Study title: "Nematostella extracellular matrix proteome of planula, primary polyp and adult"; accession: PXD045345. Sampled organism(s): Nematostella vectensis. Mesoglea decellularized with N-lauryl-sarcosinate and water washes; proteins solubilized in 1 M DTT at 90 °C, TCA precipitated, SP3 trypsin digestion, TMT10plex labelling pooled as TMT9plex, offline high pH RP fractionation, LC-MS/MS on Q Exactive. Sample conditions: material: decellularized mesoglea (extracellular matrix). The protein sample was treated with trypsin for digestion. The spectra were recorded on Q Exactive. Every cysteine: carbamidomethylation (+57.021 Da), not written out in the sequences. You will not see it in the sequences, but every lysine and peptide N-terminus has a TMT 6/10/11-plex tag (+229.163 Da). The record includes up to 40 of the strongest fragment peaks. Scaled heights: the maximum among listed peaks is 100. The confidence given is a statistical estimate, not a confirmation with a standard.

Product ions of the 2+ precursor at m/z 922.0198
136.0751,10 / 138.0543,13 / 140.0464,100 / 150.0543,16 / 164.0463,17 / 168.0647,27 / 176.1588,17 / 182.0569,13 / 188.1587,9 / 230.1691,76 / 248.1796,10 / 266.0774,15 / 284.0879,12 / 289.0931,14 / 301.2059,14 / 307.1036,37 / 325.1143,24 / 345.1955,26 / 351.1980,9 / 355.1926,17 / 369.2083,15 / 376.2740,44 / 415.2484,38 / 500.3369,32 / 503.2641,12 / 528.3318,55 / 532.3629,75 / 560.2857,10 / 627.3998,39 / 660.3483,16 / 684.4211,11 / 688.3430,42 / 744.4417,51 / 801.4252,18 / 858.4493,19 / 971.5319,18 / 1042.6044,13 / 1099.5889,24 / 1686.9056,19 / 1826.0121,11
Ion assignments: 230.1691: whole tag, 532.3629: y3, 744.4417: y5, 376.2740: y1, 688.3430: b5, 345.1955: b1, 1099.5889: b9, 858.4493: b7, 971.5319: b8, 801.4252: b6, 660.3483: a5, 1042.6044: y8, 503.2641: b3, 560.2857: b4
Hits:
  DASGQIGLQPDGVK	99%
Modified residues: only the fixed ones
Theoretical neutral mass: 1842.0253 Da
Precursor mass error: -0.1 ppm
Explained intensity: 43%
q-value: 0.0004
Protein's organism: Nematostella vectensis
Measured neutral mass: 1842.025 Da
Order not fixed by the main ion series: A2-S3, P10-D11, G12-V13